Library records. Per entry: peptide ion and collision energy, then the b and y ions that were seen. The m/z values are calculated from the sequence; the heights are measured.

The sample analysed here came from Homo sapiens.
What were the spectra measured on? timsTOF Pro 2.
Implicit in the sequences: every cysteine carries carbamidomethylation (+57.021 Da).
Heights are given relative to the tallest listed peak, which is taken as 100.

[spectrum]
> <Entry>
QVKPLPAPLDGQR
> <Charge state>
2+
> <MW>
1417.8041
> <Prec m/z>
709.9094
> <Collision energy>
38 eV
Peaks
228.134 | 80 = b2
360.199 | 82 = y3
453.282 | 36 = b4
475.226 | 27 = y4
566.366 | 10 = b5
685.363 | 48 = y6
734.456 | 30 = b7
756.400 | 29 = y7
853.453 | 87 = y8
966.537 | 60 = y9
1059.620 | 44 = b10
1063.589 | 100 = y10
1191.684 | 34 = y11
1244.700 | 27 = b12

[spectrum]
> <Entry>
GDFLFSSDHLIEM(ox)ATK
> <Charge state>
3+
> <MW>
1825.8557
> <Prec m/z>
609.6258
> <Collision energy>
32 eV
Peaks
320.124 | 29 = b3
580.277 | 35 = b5
580.784 | 28 = y10^2
595.276 | 19 = y5
624.300 | 40 = y11^2
697.835 | 100 = y12^2
708.360 | 33 = y6
754.377 | 44 = y13^2
821.444 | 23 = y7
827.911 | 41 = y14^2
1394.662 | 25 = y12

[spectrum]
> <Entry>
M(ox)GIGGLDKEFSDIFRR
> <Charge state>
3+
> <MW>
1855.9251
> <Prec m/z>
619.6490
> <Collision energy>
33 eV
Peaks
318.148 | 25 = b3
375.170 | 22 = b4
470.754 | 50 = y7^2
478.288 | 26 = y3
591.373 | 29 = y4
599.322 | 39 = y9^2
656.836 | 50 = y10^2
660.302 | 36 = b7
713.378 | 23 = y11^2
741.889 | 27 = y12^2
770.399 | 100 = y13^2
788.397 | 22 = b8
826.941 | 29 = y14^2
855.452 | 52 = y15^2
940.500 | 32 = y7

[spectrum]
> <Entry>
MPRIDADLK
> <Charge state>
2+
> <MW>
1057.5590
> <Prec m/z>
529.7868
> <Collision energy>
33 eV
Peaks
260.197 | 57 = y2
385.202 | 68 = b3
446.261 | 63 = y4
498.286 | 43 = b4
613.313 | 42 = b5
684.350 | 42 = b6
799.377 | 100 = b7
912.461 | 52 = b8

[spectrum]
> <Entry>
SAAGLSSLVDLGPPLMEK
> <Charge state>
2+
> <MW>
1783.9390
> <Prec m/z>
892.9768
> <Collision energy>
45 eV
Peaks
276.155 | 47 = y2
287.135 | 10 = b4
400.219 | 100 = b5
520.280 | 63 = y4
574.283 | 76 = b7
617.333 | 42 = y5
687.367 | 39 = b8
714.385 | 75 = y6
771.407 | 75 = y7
786.436 | 32 = b9
884.491 | 88 = y8
901.463 | 46 = b10
999.518 | 38 = y9
1014.547 | 79 = b11
1071.568 | 58 = b12
1098.586 | 55 = y10
1211.670 | 57 = y11
1298.702 | 70 = y12
1378.758 | 59 = b15
1385.734 | 42 = y13

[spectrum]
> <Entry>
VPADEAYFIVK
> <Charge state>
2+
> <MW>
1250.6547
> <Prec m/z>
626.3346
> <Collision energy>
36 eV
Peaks
383.193 | 94 = b4
506.334 | 85 = y4
746.336 | 100 = b7
984.504 | 67 = y8
1055.541 | 51 = y9
1105.556 | 72 = b10
1152.594 | 49 = y10

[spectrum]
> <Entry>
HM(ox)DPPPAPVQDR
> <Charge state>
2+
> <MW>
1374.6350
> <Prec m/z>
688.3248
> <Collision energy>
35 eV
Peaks
285.102 | 44 = b2
400.129 | 64 = b3
497.181 | 71 = b4
614.326 | 70 = y5
782.416 | 74 = y7
879.468 | 68 = y8
958.445 | 32 = b9
976.521 | 100 = y9
1091.548 | 37 = y10

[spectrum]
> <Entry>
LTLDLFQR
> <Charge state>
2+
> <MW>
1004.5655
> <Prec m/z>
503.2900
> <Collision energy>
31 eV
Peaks
443.250 | 100 = b4
450.246 | 48 = y3
563.330 | 46 = y4
678.357 | 75 = y5
791.441 | 59 = y6
892.489 | 66 = y7

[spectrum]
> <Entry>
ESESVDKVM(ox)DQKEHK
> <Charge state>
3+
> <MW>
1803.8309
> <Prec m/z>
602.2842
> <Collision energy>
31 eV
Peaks
284.172 | 43 = y2
466.219 | 100 = y7^2
541.309 | 23 = y4
579.800 | 57 = y9^2
632.772 | 50 = b11^2
637.314 | 80 = y10^2
669.368 | 28 = y5
686.848 | 57 = y11^2
730.364 | 72 = y12^2
761.341 | 28 = b13^2
784.395 | 43 = y6
794.885 | 52 = y13^2
838.401 | 43 = y14^2
874.415 | 20 = b8
931.430 | 29 = y7

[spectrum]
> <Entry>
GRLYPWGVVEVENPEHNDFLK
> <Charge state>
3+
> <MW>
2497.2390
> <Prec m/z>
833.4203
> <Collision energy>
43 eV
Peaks
260.197 | 53 = y2
294.169 | 30 = b5^2
387.201 | 32 = y6^2
407.265 | 39 = y3
415.719 | 30 = b7^2
451.722 | 33 = y7^2
465.253 | 100 = b8^2
490.277 | 45 = b4
500.248 | 46 = y8^2
514.787 | 51 = b9^2
522.292 | 49 = y4
557.270 | 40 = y9^2
579.309 | 27 = b10^2
587.330 | 30 = b5
621.791 | 36 = y10^2
628.843 | 35 = b11^2
636.335 | 35 = y5
671.325 | 49 = y11^2
693.364 | 41 = b12^2
735.847 | 28 = y12^2
750.386 | 25 = b13^2
773.394 | 31 = y6
773.409 | 40 = b6
785.381 | 30 = y13^2
798.912 | 12 = b14^2
830.431 | 36 = b7
834.915 | 39 = y14^2
902.437 | 46 = y7
929.499 | 32 = b8
931.963 | 22 = b16^2
999.489 | 39 = y8
1004.992 | 18 = y17^2
1028.568 | 48 = b9
1046.498 | 40 = b18^2
1113.532 | 40 = y9
1120.032 | 35 = b19^2
1143.066 | 32 = y19^2
1157.610 | 31 = b10
1176.574 | 34 = b20^2
1242.575 | 17 = y10
1256.679 | 13 = b11
1341.643 | 21 = y11
1385.721 | 16 = b12
1470.686 | 18 = y12
1499.764 | 24 = b13
1569.754 | 20 = y13

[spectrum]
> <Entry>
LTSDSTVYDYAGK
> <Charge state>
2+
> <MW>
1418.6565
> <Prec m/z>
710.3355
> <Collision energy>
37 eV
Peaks
417.198 | 58 = b4
504.230 | 38 = b5
553.262 | 57 = y5
704.346 | 69 = b7
716.325 | 75 = y6
815.393 | 71 = y7
916.441 | 52 = y8
1003.473 | 39 = y9
1118.500 | 100 = y10
1205.532 | 45 = y11
1306.580 | 9 = y12

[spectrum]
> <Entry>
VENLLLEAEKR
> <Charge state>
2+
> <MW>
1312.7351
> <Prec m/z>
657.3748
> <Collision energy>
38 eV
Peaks
343.161 | 72 = b3
456.245 | 23 = b4
503.294 | 62 = y4
632.336 | 100 = y5
745.420 | 73 = y6
858.504 | 57 = y7
971.588 | 51 = y8
1085.631 | 47 = y9